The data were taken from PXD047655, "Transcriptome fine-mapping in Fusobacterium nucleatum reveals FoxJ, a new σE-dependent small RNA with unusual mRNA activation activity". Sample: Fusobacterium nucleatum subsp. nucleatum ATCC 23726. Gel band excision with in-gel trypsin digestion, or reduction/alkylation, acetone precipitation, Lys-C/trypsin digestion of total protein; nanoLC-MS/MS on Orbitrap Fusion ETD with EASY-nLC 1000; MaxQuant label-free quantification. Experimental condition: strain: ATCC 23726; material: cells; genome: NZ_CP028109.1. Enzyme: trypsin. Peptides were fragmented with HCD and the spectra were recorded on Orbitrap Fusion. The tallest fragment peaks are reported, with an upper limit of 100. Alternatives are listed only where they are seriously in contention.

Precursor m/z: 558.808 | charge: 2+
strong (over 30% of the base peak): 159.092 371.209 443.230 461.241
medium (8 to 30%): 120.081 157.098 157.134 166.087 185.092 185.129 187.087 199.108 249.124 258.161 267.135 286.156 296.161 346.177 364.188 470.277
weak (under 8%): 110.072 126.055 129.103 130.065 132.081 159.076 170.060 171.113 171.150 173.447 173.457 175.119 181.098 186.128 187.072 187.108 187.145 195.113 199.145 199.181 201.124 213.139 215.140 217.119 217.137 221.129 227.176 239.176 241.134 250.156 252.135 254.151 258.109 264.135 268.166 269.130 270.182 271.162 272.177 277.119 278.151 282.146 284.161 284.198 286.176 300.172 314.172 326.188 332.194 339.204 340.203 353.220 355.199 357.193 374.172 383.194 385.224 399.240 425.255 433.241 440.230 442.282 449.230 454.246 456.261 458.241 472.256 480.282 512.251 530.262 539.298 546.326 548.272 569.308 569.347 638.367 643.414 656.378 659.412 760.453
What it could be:
1) ALWVVSPPTF 99%
Elemental formula: C56H81N11O13; Monoisotopic mass: 1115.6015 Da; Protein: Cupin domain protein (HMPREF0397_1785, D5RF00); Position in protein: 175-184; Taxon: Fusobacterium nucleatum; Observed mass: 1115.601 Da; Order taken from the database: A1-L2
Explained peaks: 166.087 [y1], 267.135 [y2], 364.188 [y3], 461.241 [y4], 548.272 [y5], 185.129 [b2], 371.209 [b3], 470.277 [b4], 569.347 [b5], 656.378 [b6], 249.124 [y2-H2O], 346.177 [y3-H2O], 443.230 [y4-H2O], 530.262 [y5-H2O], 638.367 [b6-H2O], 157.134 [a2], 442.282 [a4], 157.098 [internal-SP-CO], 171.113 [internal-PT-CO], 171.150 [internal-VV-CO], 181.098 [internal-PT-H2O], 185.092 [internal-SP], 187.108 [internal-VS], 195.113 [internal-PP], 199.108 [internal-PT], 199.145 [internal-VV], 258.161 [internal-WV-CO], 264.135 [internal-SPP-H2O], 268.166 [internal-VVS-H2O], 272.177 [internal-LW-CO], 278.151 [internal-PPT-H2O], 282.146 [internal-SPP], 284.161 [internal-VSP], 286.156 [internal-WV], 286.176 [internal-VVS], 296.161 [internal-PPT], 300.172 [internal-LW], 383.194 [internal-SPPT], 385.224 [internal-WVV], 399.240 [internal-LWV], 472.256 [internal-WVVS], 120.081 [Imm-F], 159.092 [Imm-W]